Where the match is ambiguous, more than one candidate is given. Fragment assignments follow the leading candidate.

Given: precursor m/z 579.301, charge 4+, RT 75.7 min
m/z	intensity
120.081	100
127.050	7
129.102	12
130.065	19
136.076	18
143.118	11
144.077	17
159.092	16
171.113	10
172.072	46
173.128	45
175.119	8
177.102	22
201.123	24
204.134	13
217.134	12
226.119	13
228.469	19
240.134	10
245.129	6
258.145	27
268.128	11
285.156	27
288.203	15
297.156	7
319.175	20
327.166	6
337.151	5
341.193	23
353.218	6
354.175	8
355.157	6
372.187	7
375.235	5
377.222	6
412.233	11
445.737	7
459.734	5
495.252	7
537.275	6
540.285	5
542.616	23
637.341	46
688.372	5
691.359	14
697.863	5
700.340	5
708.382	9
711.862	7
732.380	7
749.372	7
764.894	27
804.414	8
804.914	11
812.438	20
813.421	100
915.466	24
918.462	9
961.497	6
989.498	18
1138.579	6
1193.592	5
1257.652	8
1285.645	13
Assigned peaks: 204.134 is y2, 341.193 is y3, 412.233 is y4, 540.285 is y5, 637.341 is y6, 319.175 is y6++, 708.382 is y7, 1138.579 is y10, 691.359 is y12++, 764.894 is y13++, 813.421 is y14++, 542.616 is y14+++, 915.466 is y16++, 172.072 is b2, 285.156 is b3, 372.187 is b4, 129.102 is y1-H2O, 804.414 is y14-H2O++, 804.914 is y14-NH3++, 268.128 is b3-NH3, 354.175 is b4-H2O, 355.157 is b4-NH3, 144.077 is a2, 143.118 is int GL-CO, 171.113 is int GL, 173.128 is int LS-CO, 201.123 is int LS, 217.134 is int FP-CO, 226.119 is int PQ, 240.134 is int GLS-H2O, 245.129 is int FP, 258.145 is int GLS, 297.156 is int APQ, 732.380 is int PFSRPF, 120.081 is F immonium, 159.092 is W immonium
Putative peptide: NGLSLGFPFSRPFWAPQAHGK, probability 99%
Formula: C110H156N30O26
Calculated mass: 2313.1807 Da
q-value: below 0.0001
From protein: Transcriptional repressor RHIT (ZNF205, O95201)
Measured neutral mass: 2313.175 Da

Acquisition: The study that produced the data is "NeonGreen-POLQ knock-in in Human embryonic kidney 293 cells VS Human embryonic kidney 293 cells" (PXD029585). Source species: Homo sapiens. The sample: strain: HEK-293T; material: nuclear extract; extract: mNeonGreen-Trap immunoprecipitation. Cleavage enzyme: trypsin. The peptide ions were fragmented by HCD; the mass spectrometer was Orbitrap Exploris 480.